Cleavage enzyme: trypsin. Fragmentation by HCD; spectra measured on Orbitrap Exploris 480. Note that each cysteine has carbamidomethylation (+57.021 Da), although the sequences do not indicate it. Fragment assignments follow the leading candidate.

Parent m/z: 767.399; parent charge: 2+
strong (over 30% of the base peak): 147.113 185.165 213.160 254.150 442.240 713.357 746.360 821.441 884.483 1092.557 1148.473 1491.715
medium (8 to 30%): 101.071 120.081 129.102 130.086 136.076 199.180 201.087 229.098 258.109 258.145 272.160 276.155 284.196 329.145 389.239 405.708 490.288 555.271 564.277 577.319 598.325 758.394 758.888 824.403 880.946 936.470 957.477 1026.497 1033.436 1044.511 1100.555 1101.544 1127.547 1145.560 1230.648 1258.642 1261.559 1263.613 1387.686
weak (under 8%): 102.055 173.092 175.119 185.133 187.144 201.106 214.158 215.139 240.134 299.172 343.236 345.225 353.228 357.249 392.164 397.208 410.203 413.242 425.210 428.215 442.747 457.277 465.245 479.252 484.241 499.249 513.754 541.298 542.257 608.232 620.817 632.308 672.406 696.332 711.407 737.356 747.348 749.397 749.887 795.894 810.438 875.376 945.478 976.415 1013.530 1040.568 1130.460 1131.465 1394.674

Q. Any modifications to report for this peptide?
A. Yes. The peptide carries the following: deamidation on N4.

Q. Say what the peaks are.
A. {"713.357": "b7", "442.240": "b4", "821.441": "y7", "1092.557": "y10", "147.113": "y1", "129.102": "y1-H2O", "276.155": "y2", "758.888": "prec-NH3 2+", "1145.560": "b11", "1258.642": "b12", "258.145": "y2-H2O", "1127.547": "b11-H2O", "1387.686": "b13", "758.394": "prec-H2O 2+", "564.277": "b11-H2O 2+", "329.145": "int. GN[Deamidated]GV", "957.477": "b9", "130.086": "y1-NH3", "405.708": "b8 2+", "389.239": "y3", "598.325": "b6", "1026.497": "b10-H2O", "1044.511": "b10", "1230.648": "a12", "577.319": "y5", "120.081": "F immonium", "490.288": "y4", "936.470": "y8", "513.754": "b10-H2O 2+", "696.332": "b7-NH3", "102.055": "E immonium", "620.817": "b12-H2O 2+", "425.210": "b4-NH3", "187.144": "int. TI-CO", "215.139": "int. TI"}

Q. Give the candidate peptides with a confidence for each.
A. RLGN[Deamidated]GVDPFSTIEK
Probability correct: 90%
Not ruled out: none found

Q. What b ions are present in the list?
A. b4, b6, b7, b8, b9, b10, b11, b12 and b13.

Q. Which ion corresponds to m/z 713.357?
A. The ion b7 accounts for m/z 713.357: the first 7 residues (RLGNGVD), charge 1+.

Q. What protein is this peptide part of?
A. Isoleucine--tRNA ligase (ileS, A0A6N2TT18, Bacteroides intestinalis), residues 693 to 706.

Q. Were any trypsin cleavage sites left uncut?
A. The chain stayed uncut after R1, which makes 1.